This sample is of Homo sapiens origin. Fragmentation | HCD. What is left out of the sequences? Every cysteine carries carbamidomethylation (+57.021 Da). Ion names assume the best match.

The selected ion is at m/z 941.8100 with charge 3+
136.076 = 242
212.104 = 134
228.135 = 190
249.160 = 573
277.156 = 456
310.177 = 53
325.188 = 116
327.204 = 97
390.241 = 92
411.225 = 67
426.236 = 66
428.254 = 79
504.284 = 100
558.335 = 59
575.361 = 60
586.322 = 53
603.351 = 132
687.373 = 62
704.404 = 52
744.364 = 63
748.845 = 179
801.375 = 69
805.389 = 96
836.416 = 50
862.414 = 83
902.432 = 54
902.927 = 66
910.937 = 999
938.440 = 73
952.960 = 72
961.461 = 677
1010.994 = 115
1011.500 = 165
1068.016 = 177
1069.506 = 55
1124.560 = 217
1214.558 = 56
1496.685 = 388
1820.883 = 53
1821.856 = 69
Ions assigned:
- y2+ +YK, 310.177
- y3+ +T, 411.225
- y6+ +GEF, 744.364
- y7+ +G, 801.375
- y8+ +H, 938.440
- y10+ +FE, 1214.558
- y13+ +PNA, 1496.685
- y13++, 748.845
- y14++ +L, 805.389
- y15++ +N, 862.414
- y16++ +P, 910.937
- y17++ +T, 961.461
- y18++ +V, 1010.994
- y19++ +N, 1068.016
- y20++ +L, 1124.560
- b5+, 575.361
- y16-NH3++, 902.432
- b5-NH3+, 558.335
- int. PN, 212.104
- int. LN, 228.135
- int. YI-CO, 249.160
- int. YI, 277.156
- int. PNL, 325.188
- int. LNV, 327.204
- int. YIL, 390.241
- int. TPNL, 426.236
- int. LNVT, 428.254
- int. YILN, 504.284
- Y immonium, 136.076
- y16-NH3++ M+1, 902.927
- y18++ M+1, 1011.500
Proposed sequence: GIKYILNVTPNLPNAFEHGGEFTYK isolated at M+1
Match confidence: strong, 90%
Modifications: none
Molecular formula: C132H196N32O37
Intensity explained: 91%
Protein: Dual specificity protein phosphatase 7 (DUSP7, Q16829)
Residues: 270-294
Organism: Homo sapiens
Neutral mass: 2822.408 Da (M+1 peak)
Stretches of unproven order: G1-I5, P13-A15, F16-E17, G20-F22, Y24-K25